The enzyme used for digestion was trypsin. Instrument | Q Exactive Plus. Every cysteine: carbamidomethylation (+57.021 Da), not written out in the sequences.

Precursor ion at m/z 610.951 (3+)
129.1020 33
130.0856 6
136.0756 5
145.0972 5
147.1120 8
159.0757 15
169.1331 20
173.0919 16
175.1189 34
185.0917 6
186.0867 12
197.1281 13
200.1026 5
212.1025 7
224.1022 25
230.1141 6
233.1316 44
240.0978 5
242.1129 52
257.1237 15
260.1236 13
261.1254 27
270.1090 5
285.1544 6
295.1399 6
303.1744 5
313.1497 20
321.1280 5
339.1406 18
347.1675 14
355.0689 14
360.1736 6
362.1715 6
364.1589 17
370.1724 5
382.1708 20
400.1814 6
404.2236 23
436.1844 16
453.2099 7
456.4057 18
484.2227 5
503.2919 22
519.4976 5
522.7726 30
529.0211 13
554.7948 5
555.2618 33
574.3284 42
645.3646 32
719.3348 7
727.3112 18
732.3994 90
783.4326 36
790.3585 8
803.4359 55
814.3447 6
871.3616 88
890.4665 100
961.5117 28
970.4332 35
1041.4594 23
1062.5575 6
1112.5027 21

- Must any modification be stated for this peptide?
  Yes, the following: oxidation on M1.

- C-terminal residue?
  It is arginine (R).

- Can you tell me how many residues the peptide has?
  Its length is 19 residues.

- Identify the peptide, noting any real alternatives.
  M[Oxidation]LTTAGQAAVGSGDAHGDR - 0.99

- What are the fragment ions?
  871.3616 (y9) | 233.1316 (a2) | 970.4332 (y10) | 175.1189 (y1) | 555.2618 (y5) | 261.1254 (b2) | 1041.4594 (y11) | 1112.5027 (y12) | 727.3112 (y7) | 364.1589 (y7²⁺) | 436.1844 (y9²⁺) | 257.1237 (int. AGQ) | 347.1675 (y3) | 197.1281 (b2-CH4SO) | 212.1025 (int. TAG-H2O) | 719.3348 (b7) | 230.1141 (int. TAG) | 362.1715 (b3) | 814.3447 (y8) | 484.2227 (y4)

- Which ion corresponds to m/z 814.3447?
  The ion y8 gives the peak at m/z 814.3447; it corresponds to the last 8 residues (SGDAHGDR), charge 1+.

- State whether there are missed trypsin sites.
  No, none.